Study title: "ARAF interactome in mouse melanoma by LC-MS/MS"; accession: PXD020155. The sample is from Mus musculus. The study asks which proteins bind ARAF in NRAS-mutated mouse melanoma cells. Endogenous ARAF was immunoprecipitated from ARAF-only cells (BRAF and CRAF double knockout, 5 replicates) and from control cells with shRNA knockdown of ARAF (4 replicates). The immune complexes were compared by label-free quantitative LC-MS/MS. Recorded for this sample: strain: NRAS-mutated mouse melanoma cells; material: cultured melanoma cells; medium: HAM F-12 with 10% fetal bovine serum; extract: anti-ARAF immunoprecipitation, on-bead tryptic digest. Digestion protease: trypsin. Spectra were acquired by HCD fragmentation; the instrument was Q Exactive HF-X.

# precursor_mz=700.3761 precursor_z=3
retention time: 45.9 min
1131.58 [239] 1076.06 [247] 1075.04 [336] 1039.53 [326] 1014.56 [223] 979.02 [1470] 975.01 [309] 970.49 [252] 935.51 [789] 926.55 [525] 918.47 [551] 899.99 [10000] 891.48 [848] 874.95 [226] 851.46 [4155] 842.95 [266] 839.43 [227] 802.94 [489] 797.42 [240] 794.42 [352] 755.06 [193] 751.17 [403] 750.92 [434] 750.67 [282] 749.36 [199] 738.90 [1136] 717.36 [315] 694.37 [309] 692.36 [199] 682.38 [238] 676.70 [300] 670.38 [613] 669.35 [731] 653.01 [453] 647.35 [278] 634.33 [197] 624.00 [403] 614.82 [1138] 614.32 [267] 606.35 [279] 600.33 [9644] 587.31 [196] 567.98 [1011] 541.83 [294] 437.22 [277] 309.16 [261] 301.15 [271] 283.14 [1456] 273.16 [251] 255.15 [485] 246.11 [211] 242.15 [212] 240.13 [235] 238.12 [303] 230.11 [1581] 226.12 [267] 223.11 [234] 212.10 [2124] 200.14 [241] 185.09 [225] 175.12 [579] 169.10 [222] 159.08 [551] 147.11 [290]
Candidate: AASAPPQHQERPGAVAIGSVR - 99%
Theoretical neutral mass: 2098.1032 Da; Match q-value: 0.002; Species: Mus musculus; Specificity: one end was not made by the enzyme; Order not shown by the fragments: P12-V20
Marked peaks:
1131.58 [239](none) 1076.06 [247](none) 1075.04 [336](none) 1039.53 [326](none) 1014.56 [223](none) 979.02 [1470](y19²⁺) 975.01 [309](none) 970.49 [252](none) 935.51 [789](y18²⁺) 926.55 [525](y10) 918.47 [551](none) 899.99 [10000](y17²⁺) 891.48 [848](y17-NH3²⁺) 874.95 [226](none) 851.46 [4155](y16²⁺) 842.95 [266](y16-NH3²⁺) 839.43 [227](none) 802.94 [489](y15²⁺) 797.42 [240](none) 794.42 [352](y15-NH3²⁺) 755.06 [193](none) 751.17 [403](none) 750.92 [434](none) 750.67 [282](none) 749.36 [199](none) 738.90 [1136](y14²⁺) 717.36 [315](none) 694.37 [309](precursor-H2O³⁺) 692.36 [199](none) 682.38 [238](none) 676.70 [300](y20³⁺) 670.38 [613](y13²⁺) 669.35 [731](none) 653.01 [453](y19³⁺) 647.35 [278](none) 634.33 [197](none) 624.00 [403](y18³⁺) 614.82 [1138](none) 614.32 [267](none) 606.35 [279](y12²⁺) 600.33 [9644](none) 587.31 [196](none) 567.98 [1011](none) 541.83 [294](y11²⁺) 437.22 [277](none) 309.16 [261](none) 301.15 [271](b4) 283.14 [1456](b4-H2O) 273.16 [251](a4) 255.15 [485](none) 246.11 [211](none) 242.15 [212](internal AVA) 240.13 [235](none) 238.12 [303](none) 230.11 [1581](b3) 226.12 [267](internal PQ) 223.11 [234](none) 212.10 [2124](b3-H2O) 200.14 [241](none) 185.09 [225](none) 175.12 [579](y1) 169.10 [222](internal AP) 159.08 [551](internal AS) 147.11 [290](none)